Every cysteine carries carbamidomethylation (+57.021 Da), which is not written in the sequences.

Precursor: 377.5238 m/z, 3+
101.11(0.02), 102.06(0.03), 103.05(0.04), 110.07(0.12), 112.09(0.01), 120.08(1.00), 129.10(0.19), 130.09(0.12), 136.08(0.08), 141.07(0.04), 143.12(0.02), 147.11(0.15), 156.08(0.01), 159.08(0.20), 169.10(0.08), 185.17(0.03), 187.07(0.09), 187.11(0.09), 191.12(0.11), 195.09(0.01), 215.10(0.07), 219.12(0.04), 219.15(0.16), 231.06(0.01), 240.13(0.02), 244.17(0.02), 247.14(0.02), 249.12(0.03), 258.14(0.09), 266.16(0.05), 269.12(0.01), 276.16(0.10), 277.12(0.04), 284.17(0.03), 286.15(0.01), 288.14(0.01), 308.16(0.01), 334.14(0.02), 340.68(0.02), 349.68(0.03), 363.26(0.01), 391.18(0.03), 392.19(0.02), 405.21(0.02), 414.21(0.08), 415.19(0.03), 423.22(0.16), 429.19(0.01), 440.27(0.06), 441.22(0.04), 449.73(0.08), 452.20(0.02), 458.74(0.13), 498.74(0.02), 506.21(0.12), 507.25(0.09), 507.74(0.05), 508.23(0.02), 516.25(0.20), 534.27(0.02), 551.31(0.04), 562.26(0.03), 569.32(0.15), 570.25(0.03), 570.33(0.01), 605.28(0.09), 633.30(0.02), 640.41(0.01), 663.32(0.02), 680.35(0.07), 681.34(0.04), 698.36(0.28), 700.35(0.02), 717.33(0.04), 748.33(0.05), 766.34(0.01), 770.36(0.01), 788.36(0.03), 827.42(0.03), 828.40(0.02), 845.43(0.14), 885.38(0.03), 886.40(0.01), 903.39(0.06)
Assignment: VDAFEERHK, probability 99%
Modifications: none
Theoretical neutral mass: 1129.5516 Da
Precursor error: -1.8 ppm
Share of listed intensity explained: 72%
Protein: Thiopurine S-methyltransferase (TPMT, P51580)
Position in protein: 220-228
Precursor neutral mass: 1129.550 Da
Ions assigned: 101.11 is imm(K), 102.06 is imm(E), 110.07 is imm(H), 112.09 is imm(R-NH3), 120.08 is imm(F), 129.10 is y1-H2O+, 130.09 is y1-NH3+, 147.11 is y1+, 159.08 is internal-DA-CO, 187.07 is internal-DA, 187.11 is a2+, 215.10 is b2+, 249.12 is internal-FE-CO, 258.14 is a3+, 266.16 is y2-H2O+, 276.16 is y4-H2O++, 277.12 is internal-FE, 284.17 is y2+, 286.15 is internal-ER, 334.14 is internal-DAF, 340.68 is y5-H2O++, 349.68 is y5++, 414.21 is y6-H2O++, 415.19 is b4-H2O+, 423.22 is y6++, 440.27 is y3+, 449.73 is y7-H2O++, 458.74 is y7++, 507.25 is y8-H2O++, 516.25 is y8++, 551.31 is y4-H2O+, 562.26 is internal-FEER, 569.32 is y4+, 680.35 is y5-H2O+, 681.34 is y5-NH3+, 698.36 is y5+, 827.42 is y6-H2O+, 828.40 is y6-NH3+, 845.43 is y6+

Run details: Sample: Homo sapiens. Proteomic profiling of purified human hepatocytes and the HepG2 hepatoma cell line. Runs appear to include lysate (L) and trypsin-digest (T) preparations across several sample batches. Sample details: method: Q Exactive, LC-MS/MS. Protein digestion was performed with trypsin. Fragmentation type: HCD.